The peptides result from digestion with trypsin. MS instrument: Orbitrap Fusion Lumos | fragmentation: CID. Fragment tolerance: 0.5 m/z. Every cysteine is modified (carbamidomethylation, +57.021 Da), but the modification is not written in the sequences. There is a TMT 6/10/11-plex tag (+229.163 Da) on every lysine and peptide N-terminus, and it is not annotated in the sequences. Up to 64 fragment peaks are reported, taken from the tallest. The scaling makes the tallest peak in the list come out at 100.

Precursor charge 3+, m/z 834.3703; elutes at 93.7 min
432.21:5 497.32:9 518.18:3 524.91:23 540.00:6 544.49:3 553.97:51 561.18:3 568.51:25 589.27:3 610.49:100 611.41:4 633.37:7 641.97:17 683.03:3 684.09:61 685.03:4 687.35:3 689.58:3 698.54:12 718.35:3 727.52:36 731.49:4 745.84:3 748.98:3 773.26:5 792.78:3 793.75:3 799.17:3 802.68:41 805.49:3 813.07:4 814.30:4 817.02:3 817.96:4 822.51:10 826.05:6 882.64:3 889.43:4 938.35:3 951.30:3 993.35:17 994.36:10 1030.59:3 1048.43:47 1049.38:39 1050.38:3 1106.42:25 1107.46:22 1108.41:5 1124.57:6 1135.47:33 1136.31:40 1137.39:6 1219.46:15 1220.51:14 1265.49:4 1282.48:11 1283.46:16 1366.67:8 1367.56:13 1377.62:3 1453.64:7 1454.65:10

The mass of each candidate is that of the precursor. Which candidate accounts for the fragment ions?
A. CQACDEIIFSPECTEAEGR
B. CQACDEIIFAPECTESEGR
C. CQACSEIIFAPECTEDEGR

Answer: A

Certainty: 0.99
Fragment annotation: [(432.21, "y4"), (561.18, "y5 +E"), (951.30, "y8 +ECT"), (1048.43, "y9 +P"), (524.91, "y9^2"), (568.51, "y10^2 +S"), (1282.48, "y11 +F"), (641.97, "y11^2"), (698.54, "y12^2 +I"), (518.18, "b2 +CQ"), (589.27, "b3 +A"), (993.35, "b6 +CDE"), (497.32, "b6^2"), (1106.42, "b7 +I"), (553.97, "b7^2"), (1219.46, "b8 +I"), (610.49, "b8^2"), (1366.67, "b9 +F"), (684.09, "b9^2"), (1453.64, "b10 +S"), (727.52, "b10^2"), (1265.49, "y11-NH3"), (745.84, "y13-H2O^2"), (718.35, "b10-H2O^2"), (1135.47, "y10 or b17^2"), (994.36, "b6 13C"), (1049.38, "y9 13C"), (1220.51, "b8 13C")]